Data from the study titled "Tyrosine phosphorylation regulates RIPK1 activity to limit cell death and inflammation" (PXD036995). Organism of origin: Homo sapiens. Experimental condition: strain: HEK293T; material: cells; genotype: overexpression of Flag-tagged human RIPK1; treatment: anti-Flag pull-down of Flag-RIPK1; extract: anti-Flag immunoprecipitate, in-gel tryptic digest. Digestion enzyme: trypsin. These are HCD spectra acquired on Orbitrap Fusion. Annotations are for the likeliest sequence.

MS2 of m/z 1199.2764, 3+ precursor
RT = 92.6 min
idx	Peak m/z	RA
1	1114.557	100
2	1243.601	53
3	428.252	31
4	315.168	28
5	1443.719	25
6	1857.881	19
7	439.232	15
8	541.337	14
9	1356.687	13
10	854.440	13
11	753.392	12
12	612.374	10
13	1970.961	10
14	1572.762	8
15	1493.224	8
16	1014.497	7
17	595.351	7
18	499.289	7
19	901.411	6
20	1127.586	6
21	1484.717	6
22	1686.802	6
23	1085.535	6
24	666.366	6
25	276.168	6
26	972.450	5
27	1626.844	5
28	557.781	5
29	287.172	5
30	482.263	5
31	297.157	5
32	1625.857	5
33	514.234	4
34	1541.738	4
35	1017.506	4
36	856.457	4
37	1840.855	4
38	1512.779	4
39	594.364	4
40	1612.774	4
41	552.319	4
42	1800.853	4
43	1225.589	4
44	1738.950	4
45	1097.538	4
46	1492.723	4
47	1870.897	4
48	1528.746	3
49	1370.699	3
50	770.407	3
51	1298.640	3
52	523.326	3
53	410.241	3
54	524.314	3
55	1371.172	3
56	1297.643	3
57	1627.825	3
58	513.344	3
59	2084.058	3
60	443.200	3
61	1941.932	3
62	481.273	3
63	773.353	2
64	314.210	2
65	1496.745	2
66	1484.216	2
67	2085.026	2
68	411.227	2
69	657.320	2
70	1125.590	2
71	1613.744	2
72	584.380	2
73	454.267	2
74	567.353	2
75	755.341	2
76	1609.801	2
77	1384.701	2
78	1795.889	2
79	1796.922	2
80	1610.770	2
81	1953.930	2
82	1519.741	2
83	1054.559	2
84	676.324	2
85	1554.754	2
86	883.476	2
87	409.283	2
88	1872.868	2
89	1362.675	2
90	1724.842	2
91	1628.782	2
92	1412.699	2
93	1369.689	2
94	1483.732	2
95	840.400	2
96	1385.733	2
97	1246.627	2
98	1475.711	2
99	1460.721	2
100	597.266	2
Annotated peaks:
276.168 y2
287.172 a3
297.157 b3-H2O
314.210 int(SLL)
315.168 b3
410.241 b4-H2O
411.227 b4-NH3
428.252 b4
439.232 y3
443.200 int(PM(ox)PT)
513.344 a5
514.234 int(PM(ox)PTA)
523.326 b5-H2O
524.314 b5-NH3
541.337 b5
552.319 y4
557.781 y9^2
584.380 a6
594.364 b6-H2O
595.351 b6-NH3
612.374 b6
666.366 y5
753.392 y6
854.440 y7
856.457 b8
1017.506 y8
1054.559 b10
1097.538 y9-NH3
1114.557 y9
1225.589 y10-H2O
1243.601 y10
1356.687 y11
1443.719 y12
1460.721 y27-CH4SO^2
1483.732 y27-H2O^2
1484.216 y27-NH3^2
1484.717 y27-NH3^2+i
1492.723 y27^2
1493.224 y27^2+i
1512.779 b15
1519.741 y28-NH3^2
1554.754 y13-H2O
1572.762 y13
1625.857 b16
1686.802 y14
1738.950 b17
1800.853 y15
1840.855 y16-NH3
1857.881 y16
1953.930 y17-NH3
1970.961 y17
Assignment: NSLLIAPM(ox)PTASTAQILGNNESIEPYTSNIYTR - 99%
Chemical formula: C156H251N41O54S; Calculated mass: 3594.7876 Da; Precursor error: +5.5 ppm; Bond coverage: 23 of 32; Species: Homo sapiens; Observed mass: 3594.807 Da